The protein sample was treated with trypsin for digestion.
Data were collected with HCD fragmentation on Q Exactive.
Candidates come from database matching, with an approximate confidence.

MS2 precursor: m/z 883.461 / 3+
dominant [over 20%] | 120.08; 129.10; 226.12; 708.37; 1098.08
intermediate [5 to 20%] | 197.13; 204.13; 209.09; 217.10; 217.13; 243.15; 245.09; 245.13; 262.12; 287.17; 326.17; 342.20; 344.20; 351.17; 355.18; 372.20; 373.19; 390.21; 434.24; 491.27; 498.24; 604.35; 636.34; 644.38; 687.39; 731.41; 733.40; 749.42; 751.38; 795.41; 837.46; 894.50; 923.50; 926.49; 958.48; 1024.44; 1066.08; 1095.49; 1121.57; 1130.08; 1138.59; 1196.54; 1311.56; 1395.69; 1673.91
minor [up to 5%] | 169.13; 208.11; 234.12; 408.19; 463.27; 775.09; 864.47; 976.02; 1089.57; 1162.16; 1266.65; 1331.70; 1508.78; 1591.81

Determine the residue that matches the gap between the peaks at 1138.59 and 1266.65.
A gap of 128.06 fits glutamine (Q), residue mass 128.06.

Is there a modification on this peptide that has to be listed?
Yes, namely oxidation on M9 and oxidation on M20.

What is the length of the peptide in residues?
The peptide is 22 residues long.

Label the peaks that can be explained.
| m/z | ion |
|---|---|
| 204.13 | y2 +GK |
| 351.17 | y3 +M[+15.9949] |
| 498.24 | y4 +F |
| 708.37 | y6 +PL |
| 795.41 | y7 +S |
| 923.50 | y8 +K |
| 1138.59 | y10 +NT |
| 1266.65 | y11 +Q |
| 1395.69 | y12 +E |
| 1508.78 | y13 +I |
| 958.48 | y16++ +FLM[+15.9949] |
| 1130.08 | y19++ +PFV |
| 262.12 | b2 +FN |
| 390.21 | b3 +K |
| 733.40 | b6 +PFV |
| 129.10 | y1-H2O |
| 287.17 | y3-CH4SO |
| 434.24 | y4-CH4SO |
| 644.38 | y6-CH4SO |
| 731.41 | y7-CH4SO |
| 1121.57 | y10-NH3 |
| 1331.70 | y12-CH4SO |
| 1591.81 | y14-CH4SO |
| 926.49 | y16-CH4SO++ |
| 1098.08 | y19-CH4SO++ |
| 245.09 | b2-NH3 |
| 372.20 | b3-H2O |
| 373.19 | b3-NH3 |
| 234.12 | a2 |
| 344.20 | internal PFV |
| 408.19 | internal FLM[+15.9949] |
| 491.27 | internal PFVF |
| 604.35 | internal PFVFL |
| 751.38 | internal PFVFLM[+15.9949] |
| 120.08 | imm. F |

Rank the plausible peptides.
FNKPFVFLM[+15.9949]IEQNTKSPLFM[+15.9949]GK - near certain, 99%

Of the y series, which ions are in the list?
y2, y3, y4, y6, y7, y8, y10, y11, y12, y13, y16 and y19.